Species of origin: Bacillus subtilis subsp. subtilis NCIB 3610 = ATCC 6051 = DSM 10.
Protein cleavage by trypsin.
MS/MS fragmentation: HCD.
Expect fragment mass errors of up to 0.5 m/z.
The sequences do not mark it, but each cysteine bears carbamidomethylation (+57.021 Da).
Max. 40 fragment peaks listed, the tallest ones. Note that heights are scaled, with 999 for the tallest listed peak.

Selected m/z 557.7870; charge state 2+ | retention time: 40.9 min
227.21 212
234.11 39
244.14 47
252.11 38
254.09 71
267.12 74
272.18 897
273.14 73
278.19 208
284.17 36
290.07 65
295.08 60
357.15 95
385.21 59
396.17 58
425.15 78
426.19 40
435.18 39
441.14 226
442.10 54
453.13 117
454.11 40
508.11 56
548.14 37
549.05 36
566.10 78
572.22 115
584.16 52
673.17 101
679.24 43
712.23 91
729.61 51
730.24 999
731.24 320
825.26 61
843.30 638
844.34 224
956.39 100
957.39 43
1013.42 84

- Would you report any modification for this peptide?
  Nope.

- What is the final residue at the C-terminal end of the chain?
  That is lysine (K).

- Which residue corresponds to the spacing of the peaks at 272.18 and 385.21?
  Peak-to-peak difference 113.03; matches leucine or isoleucine (L/I), residue mass 113.08.

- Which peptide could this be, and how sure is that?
  TGLIGTMYMK (confidence 0.99)

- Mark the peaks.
  y(6) 730.24
b(3) 272.18
y(7) 843.30
y(6) isotope 731.24
y(3) 441.14
y(7) isotope 844.34
y(2) 278.19
y(4) 572.22
y(5) 673.17
y(8) 956.39
a(4) 357.15
y(6)-H2O 712.23
y(9) 1013.42
b(5)-NH3 425.15
b(3)-H2O 254.09
y(7)-H2O 825.26
b(4) 385.21
a(3) 244.14
y(8) isotope 957.39